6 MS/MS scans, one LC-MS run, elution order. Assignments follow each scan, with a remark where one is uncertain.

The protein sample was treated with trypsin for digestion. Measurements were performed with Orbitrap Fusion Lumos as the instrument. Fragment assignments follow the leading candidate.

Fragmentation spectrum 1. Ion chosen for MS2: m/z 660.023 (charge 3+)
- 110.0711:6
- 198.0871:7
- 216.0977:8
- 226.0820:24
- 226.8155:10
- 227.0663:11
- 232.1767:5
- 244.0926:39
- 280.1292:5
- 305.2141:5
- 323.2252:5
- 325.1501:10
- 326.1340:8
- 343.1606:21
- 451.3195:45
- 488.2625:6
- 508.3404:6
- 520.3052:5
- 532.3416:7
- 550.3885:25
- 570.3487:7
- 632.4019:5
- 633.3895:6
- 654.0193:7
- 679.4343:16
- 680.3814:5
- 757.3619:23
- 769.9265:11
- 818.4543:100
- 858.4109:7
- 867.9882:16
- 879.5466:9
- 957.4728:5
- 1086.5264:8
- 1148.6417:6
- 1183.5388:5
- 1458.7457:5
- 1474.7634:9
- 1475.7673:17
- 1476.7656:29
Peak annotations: 451.3195 [y1 +K(tmtpro)], 550.3885 [y2 +V], 679.4343 [y3 +E], 879.5466 [y5 +TV], 1148.6417 [y8 +PGD], 769.9265 [y11²⁺ +SFR], 818.4543 [y12²⁺ +P], 867.9882 [y13²⁺ +V], 244.0926 [b2 +QD], 343.1606 [b3 +V], 226.0820 [b2-H2O], 227.0663 [b2-NH3], 325.1501 [b3-H2O], 326.1340 [b3-NH3], 1183.5388 [b11-NH3], 216.0977 [a2], 654.0193 [p-H2O³⁺], 488.2625 [internal-PSFR], 305.2141 [cleaved tag]
Candidate: QDVPSFRPGDTVEVK(tmtpro)
Assignment confidence: very strong
Alternative assignments: n/a

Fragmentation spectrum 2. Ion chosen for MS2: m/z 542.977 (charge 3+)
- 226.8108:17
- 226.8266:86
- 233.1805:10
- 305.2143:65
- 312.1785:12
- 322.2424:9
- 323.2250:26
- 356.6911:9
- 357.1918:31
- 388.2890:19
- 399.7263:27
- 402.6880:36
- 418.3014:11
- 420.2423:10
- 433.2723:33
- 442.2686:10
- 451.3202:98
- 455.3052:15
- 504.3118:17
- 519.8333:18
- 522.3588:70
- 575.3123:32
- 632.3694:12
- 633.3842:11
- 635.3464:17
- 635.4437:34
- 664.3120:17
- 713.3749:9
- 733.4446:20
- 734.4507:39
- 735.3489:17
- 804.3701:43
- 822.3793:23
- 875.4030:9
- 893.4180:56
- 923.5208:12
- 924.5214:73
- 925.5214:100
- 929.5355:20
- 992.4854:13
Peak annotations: 451.3202 [y1 +K(tmtpro)], 522.3588 [y2 +A], 635.4437 [y3 +L], 420.2423 [b1 +(tmtpro)-N(deam)], 664.3120 [b3 +DE], 735.3489 [b4 +A], 822.3793 [b5 +S], 893.4180 [b6 +A], 992.4854 [b7 +V], 804.3701 [b5-H2O], 875.4030 [b6-H2O], 305.2143 [cleaved tag]
Candidate: (tmtpro)-N(deam)DEASAVLAK(tmtpro)
Assignment confidence: very strong
Alternative assignments: n/a

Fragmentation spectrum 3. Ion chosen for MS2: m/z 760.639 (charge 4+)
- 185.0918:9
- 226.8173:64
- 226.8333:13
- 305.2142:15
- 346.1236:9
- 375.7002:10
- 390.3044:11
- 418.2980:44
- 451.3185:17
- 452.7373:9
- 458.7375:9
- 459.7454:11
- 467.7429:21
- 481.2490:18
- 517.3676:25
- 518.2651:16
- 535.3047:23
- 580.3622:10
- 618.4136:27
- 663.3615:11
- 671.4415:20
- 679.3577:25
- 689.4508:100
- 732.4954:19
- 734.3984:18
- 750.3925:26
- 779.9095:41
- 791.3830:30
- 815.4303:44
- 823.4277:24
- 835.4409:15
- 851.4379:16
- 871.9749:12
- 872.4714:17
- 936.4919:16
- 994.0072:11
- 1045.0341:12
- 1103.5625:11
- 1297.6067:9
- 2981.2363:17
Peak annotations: none made
Candidate: not identified

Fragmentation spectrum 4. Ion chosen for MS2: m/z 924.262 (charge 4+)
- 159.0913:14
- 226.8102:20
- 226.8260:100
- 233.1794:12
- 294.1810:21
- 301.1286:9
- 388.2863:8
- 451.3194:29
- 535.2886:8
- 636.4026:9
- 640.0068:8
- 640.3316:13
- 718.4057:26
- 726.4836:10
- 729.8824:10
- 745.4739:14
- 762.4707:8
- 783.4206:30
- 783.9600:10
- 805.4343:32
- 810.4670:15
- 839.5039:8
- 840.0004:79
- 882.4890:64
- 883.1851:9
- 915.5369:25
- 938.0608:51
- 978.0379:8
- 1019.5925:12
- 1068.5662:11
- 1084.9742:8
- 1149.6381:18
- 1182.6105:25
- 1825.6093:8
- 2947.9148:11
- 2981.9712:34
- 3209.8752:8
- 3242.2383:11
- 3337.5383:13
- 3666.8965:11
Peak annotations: 451.3194 [y1 +K(tmtpro)], 636.4026 [y3 +GQ], 1149.6381 [y8], 840.0004 [y10²⁺ +PK(tmtpro)], 938.0608 [y12²⁺ +PV], 1019.5925 [y13²⁺ +Y], 783.4206 [b4], 882.4890 [b5 +V], 1068.5662 [b6 +W], 1182.6105 [b7 +N], 294.1810 [internal-PVP], 301.1286 [internal-WN], 726.4836 [internal-PVPK(tmtpro)], 159.0913 [immonium W]
Candidate: (tmtpro)-YDSIVWNPITYYPVPK(tmtpro)PSTQ(deam)VGQK(tmtpro)
Assignment confidence: moderate
Alternative assignments: n/a

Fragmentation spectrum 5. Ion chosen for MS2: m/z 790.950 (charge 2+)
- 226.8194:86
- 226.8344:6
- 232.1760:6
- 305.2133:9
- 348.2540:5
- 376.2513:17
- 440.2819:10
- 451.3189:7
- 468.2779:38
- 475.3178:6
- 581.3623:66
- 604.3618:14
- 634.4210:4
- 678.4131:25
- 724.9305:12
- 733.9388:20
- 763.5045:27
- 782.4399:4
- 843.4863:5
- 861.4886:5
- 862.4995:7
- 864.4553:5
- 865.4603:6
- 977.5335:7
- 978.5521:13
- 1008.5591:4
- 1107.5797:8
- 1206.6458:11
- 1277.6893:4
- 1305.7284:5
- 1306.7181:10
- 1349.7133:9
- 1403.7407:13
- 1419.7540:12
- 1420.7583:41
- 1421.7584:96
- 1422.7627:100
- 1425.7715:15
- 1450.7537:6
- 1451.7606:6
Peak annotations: 864.4553 [y8], 977.5335 [y9 +I], 376.2513 [b1 +(tmtpro)-A], 475.3178 [b2 +V], 604.3618 [b3 +E], 861.4886 [b6 +IGS], 1008.5591 [b7 +F], 843.4863 [b6-H2O], 348.2540 [a1], 782.4399 [p-NH3²⁺], 305.2133 [cleaved tag]
Candidate: (tmtpro)-AVEIGSFLLGRD
Assignment confidence: strong
Alternative assignments: n/a

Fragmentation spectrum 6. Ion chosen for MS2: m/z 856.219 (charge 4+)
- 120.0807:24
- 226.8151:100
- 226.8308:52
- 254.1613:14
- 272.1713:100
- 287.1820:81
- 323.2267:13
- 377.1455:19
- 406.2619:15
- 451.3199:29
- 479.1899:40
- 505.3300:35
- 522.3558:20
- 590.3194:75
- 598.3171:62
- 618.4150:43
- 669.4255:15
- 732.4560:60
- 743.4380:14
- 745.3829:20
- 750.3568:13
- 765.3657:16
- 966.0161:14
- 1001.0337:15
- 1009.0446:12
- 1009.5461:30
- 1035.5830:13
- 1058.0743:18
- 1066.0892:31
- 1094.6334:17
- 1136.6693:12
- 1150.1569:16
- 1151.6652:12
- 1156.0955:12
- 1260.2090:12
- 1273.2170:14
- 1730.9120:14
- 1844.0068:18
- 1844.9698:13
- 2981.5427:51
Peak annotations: 272.1713 [y2 +PR], 750.3568 [y6], 406.2619 [b1 +(tmtpro)-T], 505.3300 [b2 +V], 618.4150 [b3 +I], 732.4560 [b4 +N], 1150.1569 [b19²⁺], 254.1613 [y2-H2O], 377.1455 [internal-NFD], 479.1899 [internal-PHED], 120.0807 [immonium F]
Candidate: (tmtpro)-TVINFDNAIIAAGSRPIQLP(ox)FIPHEDPR
Assignment confidence: very weak
Alternative assignments: n/a